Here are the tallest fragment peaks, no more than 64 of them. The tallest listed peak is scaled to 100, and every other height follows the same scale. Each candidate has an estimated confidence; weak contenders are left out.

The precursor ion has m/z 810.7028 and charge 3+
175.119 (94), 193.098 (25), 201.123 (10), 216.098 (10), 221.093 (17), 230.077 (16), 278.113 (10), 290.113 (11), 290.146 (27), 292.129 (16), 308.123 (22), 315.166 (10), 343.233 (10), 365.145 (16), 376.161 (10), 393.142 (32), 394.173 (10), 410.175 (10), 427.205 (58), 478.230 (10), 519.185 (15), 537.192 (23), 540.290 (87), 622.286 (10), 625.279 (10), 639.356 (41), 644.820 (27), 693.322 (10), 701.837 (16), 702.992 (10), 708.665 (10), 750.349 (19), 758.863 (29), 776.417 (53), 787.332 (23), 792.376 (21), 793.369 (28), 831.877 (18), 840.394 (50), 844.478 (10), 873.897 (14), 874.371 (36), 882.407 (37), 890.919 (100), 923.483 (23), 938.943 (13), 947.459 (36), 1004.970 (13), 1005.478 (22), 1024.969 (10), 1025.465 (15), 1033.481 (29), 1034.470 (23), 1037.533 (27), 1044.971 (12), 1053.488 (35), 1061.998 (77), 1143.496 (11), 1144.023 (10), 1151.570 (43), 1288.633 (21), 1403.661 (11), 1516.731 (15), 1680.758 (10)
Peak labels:
| m/z | ion |
|---|---|
| 175.12 | y1 +R |
| 290.15 | y2 +D |
| 427.21 | y3 +H |
| 540.29 | y4 +L |
| 639.36 | y5 +V |
| 776.42 | y6 +H |
| 923.48 | y7 +F |
| 1037.53 | y8 +N |
| 1151.57 | y9 +N |
| 1288.63 | y10 +H |
| 644.82 | y10 2+ |
| 701.84 | y11 2+ +N |
| 1516.73 | y12 +N |
| 758.86 | y12 2+ |
| 840.39 | y13 2+ +Y |
| 890.92 | y14 2+ +T |
| 947.46 | y15 2+ +I |
| 1004.97 | y16 2+ +D |
| 1033.48 | y17 2+ +G |
| 1062.00 | y18 2+ +G |
| 308.12 | b3 +SGY |
| 365.15 | b4 +G |
| 537.19 | b6 +GD |
| 410.18 | y3-NH3 |
| 693.32 | y11-NH3 2+ |
| 750.35 | y12-NH3 2+ |
| 831.88 | y13-NH3 2+ |
| 882.41 | y14-NH3 2+ |
| 938.94 | y15-NH3 2+ |
| 1024.97 | y17-NH3 2+ |
| 1053.49 | y18-NH3 2+ |
| 290.11 | b3-H2O |
| 519.19 | b6-H2O |
| 193.10 | GY-CO internal |
| 221.09 | GY internal |
| 230.08 | GGD internal |
| 278.11 | YN internal |
| 376.16 | NNF internal |
| 393.14 | YGGD internal |
| 1005.48 | y16 2+ 13C |
| 1025.47 | y17-NH3 2+ 13C |
First choice: SGYGGDITYNNHNNFHVLHDR
Estimated probability: 0.99
Formula: C105H148N34O34
Calculated monoisotopic mass: 2429.0897 Da
Precursor mass error: -1.3 ppm
Share of listed intensity explained: 79%
Backbone bonds with an ion: 18 of 20
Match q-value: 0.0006
Measured neutral mass: 2429.087 Da
Cleavage: one end was not made by the enzyme
Residues whose order the peaks leave open: S1-Y3

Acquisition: Digest: trypsin. The fragmentation method was HCD.